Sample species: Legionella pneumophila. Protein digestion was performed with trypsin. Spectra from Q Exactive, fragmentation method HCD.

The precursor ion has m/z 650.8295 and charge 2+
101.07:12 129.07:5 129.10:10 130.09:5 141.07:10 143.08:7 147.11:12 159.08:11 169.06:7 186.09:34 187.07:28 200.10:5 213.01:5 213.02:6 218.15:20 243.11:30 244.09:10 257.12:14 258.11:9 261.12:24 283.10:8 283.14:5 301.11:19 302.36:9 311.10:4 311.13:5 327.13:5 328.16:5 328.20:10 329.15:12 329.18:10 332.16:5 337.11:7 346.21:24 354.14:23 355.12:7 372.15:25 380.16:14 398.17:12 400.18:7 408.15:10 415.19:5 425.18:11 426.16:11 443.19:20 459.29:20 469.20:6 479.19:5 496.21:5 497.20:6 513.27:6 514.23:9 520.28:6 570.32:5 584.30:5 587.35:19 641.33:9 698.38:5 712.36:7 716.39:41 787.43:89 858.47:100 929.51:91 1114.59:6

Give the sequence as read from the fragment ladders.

A precursor at m/z 650.8295 with charge 2+ means a neutral mass of 1299.644 Da.

y ions in order from the C-terminus, measured from water plus a proton (19.018):
y1 147.11: +128.09 = K
y2 218.15: +71.04 = A
y3 346.21: +128.06 = Q
y4 459.29: +113.08 = L/I
y5 587.35: +128.06 = Q
y6 716.39: +129.04 = E
y7 787.43: +71.04 = A
y8 858.47: +71.04 = A
y9 929.51: +71.04 = A
y11 1114.59: +185.08 = a mass that would fit A + N, or G + Q
MH+ - last y ion: 186.06 = a mass that would fit W, or A + D, or E + G

b fragments, read from the N-terminus, starting with one proton (1.007):
b ion 187.07: +186.06 = a mass that would fit W, or A + D, or E + G
b ion 244.09: +57.02 = G
b ion 372.15: +128.06 = Q
b ion 443.19: +71.04 = A
b ion 514.23: +71.04 = A

Putting the steps together: [186.06]GQAAAEQLQAK. This is not a full sequence. L is written for L/I.

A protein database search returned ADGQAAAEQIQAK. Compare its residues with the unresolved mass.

AD weighs 186.064, for the gap of 186.06.
Whole peptide: calculated 1299.642 Da, measured 1299.644.

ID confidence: 99%
Assignments: imm(Q) = 101.07; y1-H2O+ = 129.10; y1-NH3+ = 130.09; int AA = 143.08; y1+ = 147.11; a2+ = 159.08; b2-H2O+ = 169.06; int GQ = 186.09; b2+ = 187.07; int QA = 200.10; y2+ = 218.15; b3+ = 244.09; int GQA = 257.12; int EQ = 258.11; int DGQ = 301.11; int AEQ-H2O = 311.13; int GQAA = 328.16; y3-H2O+ = 328.20; int AEQ = 329.15; y3-NH3+ = 329.18; y3+ = 346.21; b4-H2O+ = 354.14; b4-NH3+ = 355.12; b4+ = 372.15; int AAEQ = 400.18; a5+ = 415.19; b5-H2O+ = 425.18; b5-NH3+ = 426.16; b5+ = 443.19; y4+ = 459.29; b6-H2O+ = 496.21; b6-NH3+ = 497.20; b6+ = 514.23; y10-H2O++ = 520.28; y5-NH3+ = 570.32; y5+ = 587.35; y6-H2O+ = 698.38; y6+ = 716.39; y7+ = 787.43; y8+ = 858.47; y9+ = 929.51; y11+ = 1114.59